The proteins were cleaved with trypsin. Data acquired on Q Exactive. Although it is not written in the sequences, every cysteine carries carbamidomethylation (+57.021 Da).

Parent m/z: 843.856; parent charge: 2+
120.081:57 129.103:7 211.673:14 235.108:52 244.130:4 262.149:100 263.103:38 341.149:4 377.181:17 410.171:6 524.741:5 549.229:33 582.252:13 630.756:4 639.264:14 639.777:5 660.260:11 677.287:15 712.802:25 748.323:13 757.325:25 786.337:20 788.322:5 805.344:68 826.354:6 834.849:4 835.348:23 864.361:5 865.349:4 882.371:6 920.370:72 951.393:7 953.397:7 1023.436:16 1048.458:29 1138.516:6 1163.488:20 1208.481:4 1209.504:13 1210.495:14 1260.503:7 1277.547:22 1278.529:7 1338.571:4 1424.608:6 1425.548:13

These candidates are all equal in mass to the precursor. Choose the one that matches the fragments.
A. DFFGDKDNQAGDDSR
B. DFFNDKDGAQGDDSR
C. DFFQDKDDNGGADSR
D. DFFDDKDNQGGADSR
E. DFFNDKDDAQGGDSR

Choose B, DFFNDKDGAQGDDSR.

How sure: secure
Assigned peaks: 120.081 [imm F] | 235.108 [a2+] | 244.130 [internal DK] | 262.149 [y2+] | 263.103 [b2+] | 377.181 [y3+] | 410.171 [b3+] | 524.741 [y10++] | 549.229 [y5+] | 582.252 [y11++] | 630.756 [y12-NH3++] | 639.264 [y12++] | 660.260 [y6-NH3+] | 677.287 [y6+] | 712.802 [y13++] | 748.323 [y7+] | 786.337 [y14++] | 788.322 [y8-NH3+] | 805.344 [y8+] | 834.849 [p-H2O++] | 835.348 [p-NH3++] | 864.361 [b7-H2O+] | 865.349 [b7-NH3+] | 882.371 [b7+] | 920.370 [y9+] | 1048.458 [y10+] | 1163.488 [y11+] | 1260.503 [y12-NH3+] | 1277.547 [y12+] | 1424.608 [y13+] | 1425.548 [b13+]